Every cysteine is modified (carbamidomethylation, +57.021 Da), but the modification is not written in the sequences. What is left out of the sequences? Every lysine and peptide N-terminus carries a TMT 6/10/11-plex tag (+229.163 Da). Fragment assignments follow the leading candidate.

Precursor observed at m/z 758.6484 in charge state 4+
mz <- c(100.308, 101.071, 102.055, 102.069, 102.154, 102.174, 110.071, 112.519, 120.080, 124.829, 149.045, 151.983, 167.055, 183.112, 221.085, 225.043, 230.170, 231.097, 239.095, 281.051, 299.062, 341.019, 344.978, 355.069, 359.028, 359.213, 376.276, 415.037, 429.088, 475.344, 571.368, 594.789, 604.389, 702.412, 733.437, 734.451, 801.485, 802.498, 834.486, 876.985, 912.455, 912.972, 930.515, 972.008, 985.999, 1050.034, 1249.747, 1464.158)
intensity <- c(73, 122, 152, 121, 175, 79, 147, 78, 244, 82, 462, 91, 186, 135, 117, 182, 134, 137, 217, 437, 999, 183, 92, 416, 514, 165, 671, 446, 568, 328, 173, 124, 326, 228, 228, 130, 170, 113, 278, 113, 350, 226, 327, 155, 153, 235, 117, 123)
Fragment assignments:
y1 376.28
y2 475.34
y3 604.39
y4 733.44
y5 834.49
b1 359.21
b3 571.37
b4 702.41
b5 801.49
b6 930.52
b14^2+ 912.46
b15^2+ 986.00
b16^2+ 1050.03
imm Q 101.07
imm E 102.06
imm H 110.07
imm F 120.08
cleaved tag 230.17
Potential peptides:
1) EVLMVEVENVAHEDFQVTEEVK	confident
Mods: only the fixed ones | Elemental formula: C128[13C]8H217N29[15N]2O44S | Mass error: +0.6 ppm | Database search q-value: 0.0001 | Protein: Lon protease homolog, mitochondrial (Lonp1, Q924S5) | Position in protein: 259-280 | Measured neutral mass: 3030.564 Da

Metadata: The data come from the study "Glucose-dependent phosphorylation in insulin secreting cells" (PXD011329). The analysed material came from Rattus norvegicus. Conditions of this sample: strain: INS-1E; material: cell lysate; medium: Krebs-Ringer bicarbonate HEPES buffer; multiplexed conditions: high glucose 16.7 mM and low glucose 2.5 mM at 5, 30 and 60 min. Digest: trypsin. Mass spectrometer: LTQ Orbitrap Elite.